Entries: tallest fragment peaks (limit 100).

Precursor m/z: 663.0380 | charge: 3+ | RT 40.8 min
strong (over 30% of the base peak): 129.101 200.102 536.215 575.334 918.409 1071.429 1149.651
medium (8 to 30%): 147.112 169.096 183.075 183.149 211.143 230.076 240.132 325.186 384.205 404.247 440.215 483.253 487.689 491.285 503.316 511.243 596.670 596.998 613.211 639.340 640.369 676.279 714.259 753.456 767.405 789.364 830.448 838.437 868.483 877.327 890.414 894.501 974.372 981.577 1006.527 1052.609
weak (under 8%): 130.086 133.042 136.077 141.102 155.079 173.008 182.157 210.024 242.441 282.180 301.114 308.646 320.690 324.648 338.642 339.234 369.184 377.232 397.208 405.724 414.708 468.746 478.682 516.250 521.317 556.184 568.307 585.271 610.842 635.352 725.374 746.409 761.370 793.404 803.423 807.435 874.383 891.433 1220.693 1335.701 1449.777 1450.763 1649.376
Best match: AQKPINDAPAIDLHVGSIK (secure, 99%)
Mods: none; Precursor mass error: +1.2 ppm; Bonds covered: 14 of 18; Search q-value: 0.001; Organism: Caenorhabditis elegans; Precursor neutral mass: 1986.092 Da; Peptide ends: one end was not made by the enzyme; Residues the ladder does not order: A1-Q2, P4-I5, G16-I18
Peak annotations:
y1-H2O	129.101
y1-NH3	130.086
y1	147.112
b2-NH3	183.075
b2	200.102
int. APA	240.132
int. PAI	282.180
int. NDA	301.114
y6^2+	320.690
int. PIN	325.186
int. KPI	339.234
y7^2+	377.232
b7^2+	384.205
int. PAID	397.208
y4	404.247
y9^2+	491.285
y5	503.316
y11^2+	575.334
y17^3+	596.670
y12^2+	610.842
b6-NH3	635.352
y6	640.369
y14^2+	725.374
y7	753.456
b7	767.405
y16^2+	830.448
b8	838.437
y8	868.483
y17^2+	894.501
y9	981.577
b10	1006.527
y10	1052.609
y11	1149.651
y12	1220.693
y13	1335.701
y14	1449.777

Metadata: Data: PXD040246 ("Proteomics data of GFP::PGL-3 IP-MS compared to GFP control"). The sample derives from Caenorhabditis elegans. The sample: material: embryos; treatment: heat stress (26 °C); extract: GFP-Trap immunoprecipitation. Digestion was done with trypsin. Acquisition details: instrument Orbitrap Exploris 480, fragmentation HCD.